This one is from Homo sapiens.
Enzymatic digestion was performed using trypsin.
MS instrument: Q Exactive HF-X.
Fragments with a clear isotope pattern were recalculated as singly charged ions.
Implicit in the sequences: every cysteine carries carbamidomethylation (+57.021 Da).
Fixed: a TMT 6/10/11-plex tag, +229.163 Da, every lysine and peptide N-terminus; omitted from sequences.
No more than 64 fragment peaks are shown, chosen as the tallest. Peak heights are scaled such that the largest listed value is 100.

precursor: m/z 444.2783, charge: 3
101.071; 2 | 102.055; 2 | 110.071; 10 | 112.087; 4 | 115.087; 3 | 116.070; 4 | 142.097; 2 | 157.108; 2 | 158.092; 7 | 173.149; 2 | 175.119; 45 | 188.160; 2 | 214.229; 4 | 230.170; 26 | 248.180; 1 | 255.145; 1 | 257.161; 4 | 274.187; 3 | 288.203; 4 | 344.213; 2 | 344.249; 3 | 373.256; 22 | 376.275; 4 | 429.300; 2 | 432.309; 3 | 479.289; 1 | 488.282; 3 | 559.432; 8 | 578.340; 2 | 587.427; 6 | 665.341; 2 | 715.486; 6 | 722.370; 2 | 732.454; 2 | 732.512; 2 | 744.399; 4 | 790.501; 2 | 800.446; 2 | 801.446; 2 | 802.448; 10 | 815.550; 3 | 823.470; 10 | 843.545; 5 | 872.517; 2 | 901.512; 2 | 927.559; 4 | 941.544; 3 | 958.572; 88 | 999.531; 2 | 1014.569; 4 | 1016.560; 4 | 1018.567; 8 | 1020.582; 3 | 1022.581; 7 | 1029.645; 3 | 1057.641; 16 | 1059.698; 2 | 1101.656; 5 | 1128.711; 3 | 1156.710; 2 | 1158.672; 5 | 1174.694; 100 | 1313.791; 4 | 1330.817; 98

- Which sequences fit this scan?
  KQQDVVR
P(correct): 99%
Lower-ranked matches: none close

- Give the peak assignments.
  101.071,Imm-Q
112.087,Imm-R-NH3
157.108,y1-H2O
158.092,y1-NH3
175.119,y1
230.170,cleaved tag
257.161,y2-NH3
274.187,y2
373.256,y3
488.282,y4
559.432,a1
587.427,b1
715.486,b2
744.399,y6
815.550,a3
843.545,b3
941.544,b4-NH3
958.572,b4
1029.645,a5
1057.641,b5
1128.711,a6
1156.710,b6
1330.817,prec

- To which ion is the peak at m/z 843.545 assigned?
  You are looking at b3 at m/z 843.545, which corresponds to the first 3 residues (KQQ), charge 1+.

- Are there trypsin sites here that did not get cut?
  No cut occurred after K1, so the count is 1.

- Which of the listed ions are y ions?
  y1, y2, y3, y4 and y6.

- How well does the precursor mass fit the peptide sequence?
  The expected m/z is 444.2784, making the error -0.3 ppm.